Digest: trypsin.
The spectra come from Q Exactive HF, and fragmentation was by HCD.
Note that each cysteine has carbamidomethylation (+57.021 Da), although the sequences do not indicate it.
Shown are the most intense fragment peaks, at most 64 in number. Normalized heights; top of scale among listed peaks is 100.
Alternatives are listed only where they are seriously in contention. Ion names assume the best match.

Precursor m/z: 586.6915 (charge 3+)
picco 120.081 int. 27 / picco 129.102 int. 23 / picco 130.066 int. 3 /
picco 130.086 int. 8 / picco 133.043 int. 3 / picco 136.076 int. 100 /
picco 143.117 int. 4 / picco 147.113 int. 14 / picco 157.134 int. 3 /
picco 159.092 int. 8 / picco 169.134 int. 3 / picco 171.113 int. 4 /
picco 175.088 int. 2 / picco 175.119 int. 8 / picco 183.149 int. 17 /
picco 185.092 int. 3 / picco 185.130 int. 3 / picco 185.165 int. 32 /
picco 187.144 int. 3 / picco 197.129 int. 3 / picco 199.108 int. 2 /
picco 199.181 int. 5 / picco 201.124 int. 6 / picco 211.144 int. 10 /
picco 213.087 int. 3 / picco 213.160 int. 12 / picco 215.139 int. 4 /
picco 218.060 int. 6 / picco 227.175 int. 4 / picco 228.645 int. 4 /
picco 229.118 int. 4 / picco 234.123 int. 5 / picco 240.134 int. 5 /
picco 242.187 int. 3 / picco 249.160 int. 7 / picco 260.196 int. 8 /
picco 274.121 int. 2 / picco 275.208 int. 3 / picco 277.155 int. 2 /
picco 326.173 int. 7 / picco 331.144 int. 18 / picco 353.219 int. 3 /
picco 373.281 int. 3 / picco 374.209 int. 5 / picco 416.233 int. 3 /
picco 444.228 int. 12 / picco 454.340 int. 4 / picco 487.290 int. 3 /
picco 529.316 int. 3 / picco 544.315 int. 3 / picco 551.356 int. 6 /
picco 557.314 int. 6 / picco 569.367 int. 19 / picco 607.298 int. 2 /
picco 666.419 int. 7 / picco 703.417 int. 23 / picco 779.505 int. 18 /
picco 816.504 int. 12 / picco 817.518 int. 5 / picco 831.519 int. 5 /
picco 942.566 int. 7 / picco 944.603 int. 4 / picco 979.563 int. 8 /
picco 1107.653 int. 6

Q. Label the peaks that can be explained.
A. y_1 +K = 147.113, y_2 +I = 260.196, y_3 +I = 373.281, y_3++ = 187.144, y_6 +GCL = 703.417, y_7 +L = 816.504, y_8 +Y = 979.563, b_2 +KL = 242.187, b_4 +VL = 454.340, b_5 +D = 569.367, b_6 +P = 666.419, b_7 +L = 779.505, b_8 +Y = 942.566, y_1-H2O = 129.102, y_1-NH3 = 130.086, b_5-H2O = 551.356, internal LG-CO = 143.117, internal LG = 171.113, internal PL-CO = 183.149, internal DP-CO = 185.092, internal LV-CO = 185.165, internal LI-CO = 199.181, internal LD-CO = 201.124, internal PL = 211.144, internal DP = 213.087, internal LV = 213.160, internal GC = 218.060, internal LI = 227.175, internal LD = 229.118, internal LY-CO = 249.160, internal CL = 274.121, internal LY = 277.155, internal LDP = 326.173, internal LGC = 331.144, internal PLY = 374.209, internal LGCL = 444.228, internal PLYL = 487.290, internal PLYLG = 544.315, imm C(cam) = 133.043, imm Y = 136.076

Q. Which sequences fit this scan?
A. KLVLDPLYLGCLIIK, firm, 99%